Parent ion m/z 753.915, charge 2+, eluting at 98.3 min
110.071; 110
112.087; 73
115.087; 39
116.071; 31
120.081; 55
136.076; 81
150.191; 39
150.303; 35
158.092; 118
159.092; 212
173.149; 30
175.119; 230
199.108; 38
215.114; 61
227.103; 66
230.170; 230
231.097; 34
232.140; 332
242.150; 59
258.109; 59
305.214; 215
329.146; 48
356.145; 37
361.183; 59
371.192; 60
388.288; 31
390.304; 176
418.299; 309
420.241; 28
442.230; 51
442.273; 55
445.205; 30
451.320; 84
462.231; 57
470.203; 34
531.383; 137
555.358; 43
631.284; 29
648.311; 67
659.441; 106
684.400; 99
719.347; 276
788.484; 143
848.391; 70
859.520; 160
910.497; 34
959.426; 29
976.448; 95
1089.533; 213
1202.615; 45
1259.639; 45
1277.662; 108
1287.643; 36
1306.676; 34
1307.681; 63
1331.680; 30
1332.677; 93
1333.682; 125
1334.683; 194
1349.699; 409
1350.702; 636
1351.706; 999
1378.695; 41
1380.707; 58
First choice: (tmtpro)-ILQEAWTEGR - very high
Formula: C61[13C]7H108N16[15N]2O20
Calculated monoisotopic mass: 1505.8163 Da
Bond coverage: 9 of 9
Measured neutral mass: 1505.815 Da
Peak labels:
110.071; 110 = ?
112.087; 73 = imm. R-NH3
115.087; 39 = ?
116.071; 31 = ?
120.081; 55 = ?
136.076; 81 = ?
150.191; 39 = ?
150.303; 35 = ?
158.092; 118 = y1-NH3
159.092; 212 = imm. W
173.149; 30 = ?
175.119; 230 = y1
199.108; 38 = ?
215.114; 61 = y2-NH3
227.103; 66 = ?
230.170; 230 = ?
231.097; 34 = ?
232.140; 332 = y2
242.150; 59 = ?
258.109; 59 = ?
305.214; 215 = intact tag
329.146; 48 = int. QEA
356.145; 37 = ?
361.183; 59 = y3
371.192; 60 = int. LQE
388.288; 31 = ?
390.304; 176 = a1
418.299; 309 = b1
420.241; 28 = ?
442.230; 51 = int. LQEA
442.273; 55 = ?
445.205; 30 = y4-NH3
451.320; 84 = ?
462.231; 57 = y4
470.203; 34 = ?
531.383; 137 = b2
555.358; 43 = ?
631.284; 29 = y5-NH3
648.311; 67 = y5
659.441; 106 = b3
684.400; 99 = ?
719.347; 276 = y6
788.484; 143 = b4
848.391; 70 = y7
859.520; 160 = b5
910.497; 34 = ?
959.426; 29 = y8-NH3
976.448; 95 = y8
1089.533; 213 = y9
1202.615; 45 = ?
1259.639; 45 = ?
1277.662; 108 = ?
1287.643; 36 = ?
1306.676; 34 = ?
1307.681; 63 = ?
1331.680; 30 = ?
1332.677; 93 = ?
1333.682; 125 = ?
1334.683; 194 = ?
1349.699; 409 = ?
1350.702; 636 = ?
1351.706; 999 = ?
1378.695; 41 = ?
1380.707; 58 = ?

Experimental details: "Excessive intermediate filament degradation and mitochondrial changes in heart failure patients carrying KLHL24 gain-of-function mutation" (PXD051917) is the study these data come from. Sample from Homo sapiens. Digestion of the proteins employed trypsin. Fragmentation was carried out by HCD, with Orbitrap Exploris 480 as the instrument.